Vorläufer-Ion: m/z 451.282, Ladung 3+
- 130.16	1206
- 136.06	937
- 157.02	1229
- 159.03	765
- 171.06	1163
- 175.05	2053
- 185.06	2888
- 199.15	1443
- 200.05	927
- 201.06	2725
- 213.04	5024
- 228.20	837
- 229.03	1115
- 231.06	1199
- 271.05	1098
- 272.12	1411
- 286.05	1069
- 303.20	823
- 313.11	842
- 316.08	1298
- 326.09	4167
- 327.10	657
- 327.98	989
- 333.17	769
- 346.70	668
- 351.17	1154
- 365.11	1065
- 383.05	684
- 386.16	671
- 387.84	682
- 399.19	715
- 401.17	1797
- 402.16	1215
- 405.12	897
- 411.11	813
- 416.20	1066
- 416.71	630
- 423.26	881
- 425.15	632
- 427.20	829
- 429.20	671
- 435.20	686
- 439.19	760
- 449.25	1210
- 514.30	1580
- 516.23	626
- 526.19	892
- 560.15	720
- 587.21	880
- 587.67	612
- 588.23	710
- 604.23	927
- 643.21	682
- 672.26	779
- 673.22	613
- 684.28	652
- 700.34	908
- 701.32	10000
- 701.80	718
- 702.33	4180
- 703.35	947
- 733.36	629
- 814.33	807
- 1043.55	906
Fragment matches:
157.02: y1-H2O
175.05: y1
185.06: a2
213.04: b2
286.05: y2-NH3
303.20: y2
326.09: b6++
351.17: y6++
416.20: y3
425.15: b4
516.23: b10-H2O++
587.21: y5-NH3
604.23: y5
684.28: y6-NH3
701.32: y6
814.33: y7
Rank 1: IVPDLIPSTLKR [very high]
Modified residues: none
Calculated mass: 1350.8235 Da
Cleavages seen: 8 of 11
From protein: Uncharacterized protein (Tery_0702, Q118D8)
Organism: Trichodesmium erythraeum
Neutral mass: 1350.824 Da

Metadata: The material is from Trichodesmium erythraeum IMS101. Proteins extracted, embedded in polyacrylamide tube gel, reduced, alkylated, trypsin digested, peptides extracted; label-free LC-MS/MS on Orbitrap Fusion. Sample conditions: strain: IMS101. Proteolysis was carried out with trypsin. Tandem mass spectra were obtained on Orbitrap Fusion. Fragment tolerance: 0.5 m/z.